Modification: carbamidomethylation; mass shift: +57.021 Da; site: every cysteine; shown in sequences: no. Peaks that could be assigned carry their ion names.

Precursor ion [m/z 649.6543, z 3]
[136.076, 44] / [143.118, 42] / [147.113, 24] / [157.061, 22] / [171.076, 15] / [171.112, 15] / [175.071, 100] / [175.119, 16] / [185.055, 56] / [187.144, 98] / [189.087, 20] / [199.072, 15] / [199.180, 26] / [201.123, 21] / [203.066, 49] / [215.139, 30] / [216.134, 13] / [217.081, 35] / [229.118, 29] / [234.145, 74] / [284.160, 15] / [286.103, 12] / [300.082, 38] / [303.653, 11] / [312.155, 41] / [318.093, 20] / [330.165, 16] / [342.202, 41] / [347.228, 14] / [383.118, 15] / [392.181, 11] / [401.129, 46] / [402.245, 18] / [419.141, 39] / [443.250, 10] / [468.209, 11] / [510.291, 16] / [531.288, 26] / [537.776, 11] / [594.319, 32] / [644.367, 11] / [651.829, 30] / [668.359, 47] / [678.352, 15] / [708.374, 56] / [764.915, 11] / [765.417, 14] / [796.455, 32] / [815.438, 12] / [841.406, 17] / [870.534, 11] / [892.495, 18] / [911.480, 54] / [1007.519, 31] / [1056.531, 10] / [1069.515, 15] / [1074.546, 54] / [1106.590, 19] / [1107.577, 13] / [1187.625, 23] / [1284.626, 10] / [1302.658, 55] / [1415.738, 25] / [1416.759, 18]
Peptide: no peptide assigned

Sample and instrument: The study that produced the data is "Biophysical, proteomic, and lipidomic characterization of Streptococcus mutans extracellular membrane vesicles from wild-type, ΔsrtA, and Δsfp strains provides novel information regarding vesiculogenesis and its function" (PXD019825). The sample derives from Streptococcus mutans serotype C. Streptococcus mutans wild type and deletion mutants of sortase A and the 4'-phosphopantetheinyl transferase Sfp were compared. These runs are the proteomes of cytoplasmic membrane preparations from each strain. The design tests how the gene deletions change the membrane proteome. Sample conditions: material: cytoplasmic membrane; medium: Terleckyj defined medium; genotype: wild type. The protein sample was treated with trypsin for digestion. Measured on Q Exactive HF.